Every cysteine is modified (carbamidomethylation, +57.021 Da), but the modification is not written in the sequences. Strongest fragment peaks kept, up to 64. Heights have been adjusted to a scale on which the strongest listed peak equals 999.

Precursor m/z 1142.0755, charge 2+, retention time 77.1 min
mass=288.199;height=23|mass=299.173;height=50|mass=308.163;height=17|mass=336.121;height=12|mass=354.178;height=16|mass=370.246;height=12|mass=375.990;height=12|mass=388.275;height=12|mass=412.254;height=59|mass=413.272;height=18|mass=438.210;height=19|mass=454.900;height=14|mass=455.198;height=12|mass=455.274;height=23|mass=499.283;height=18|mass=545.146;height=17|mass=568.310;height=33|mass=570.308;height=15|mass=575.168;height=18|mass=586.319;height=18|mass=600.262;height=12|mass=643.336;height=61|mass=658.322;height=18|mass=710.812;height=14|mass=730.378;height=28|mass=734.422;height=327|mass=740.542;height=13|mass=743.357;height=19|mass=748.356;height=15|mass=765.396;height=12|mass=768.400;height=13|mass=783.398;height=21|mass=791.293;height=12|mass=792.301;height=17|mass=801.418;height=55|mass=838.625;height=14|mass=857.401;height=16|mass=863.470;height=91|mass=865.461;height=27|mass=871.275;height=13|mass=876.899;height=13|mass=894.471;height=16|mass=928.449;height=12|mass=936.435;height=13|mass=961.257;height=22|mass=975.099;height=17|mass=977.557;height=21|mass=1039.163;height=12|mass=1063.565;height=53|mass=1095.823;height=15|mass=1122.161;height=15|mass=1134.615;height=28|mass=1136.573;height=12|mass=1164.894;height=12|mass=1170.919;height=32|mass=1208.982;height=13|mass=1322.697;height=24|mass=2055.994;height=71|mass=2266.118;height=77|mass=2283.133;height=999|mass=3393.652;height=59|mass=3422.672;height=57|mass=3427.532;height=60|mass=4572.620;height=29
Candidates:
  NIALSSGSACTSASLEPSYVLR (99%)
Formula: C96H159N27O35S
Monoisotopic mass: 2282.1213 Da
Error: +6.6 ppm
Explained intensity: 68%
Protein match: Probable cysteine desulfurase, mitochondrial (SPBC21D10.11c, O74351)
Location: 416-437
Interpreted peaks: p (2283.133); y6 (734.422); y7 (863.470); y20 (2055.994); b7 (643.336); b4 (412.254); b9 (801.418); y9 (1063.565); b3 (299.173); b6-H2O (568.310); y10 (1134.615); b8 (730.378); y12 (1322.697); y2 (288.199); b9-H2O (783.398); b6 (586.319); b5 (499.283); y18++ (936.435); y3-NH3 (370.246)

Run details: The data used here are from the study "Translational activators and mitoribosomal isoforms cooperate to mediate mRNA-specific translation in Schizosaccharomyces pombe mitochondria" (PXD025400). Sample from Schizosaccharomyces pombe 927. Experimental condition: material: mitochondria; extract: anti-cMyc immunoprecipitate. Digestion: trypsin. The peptides were measured on timsTOF Pro.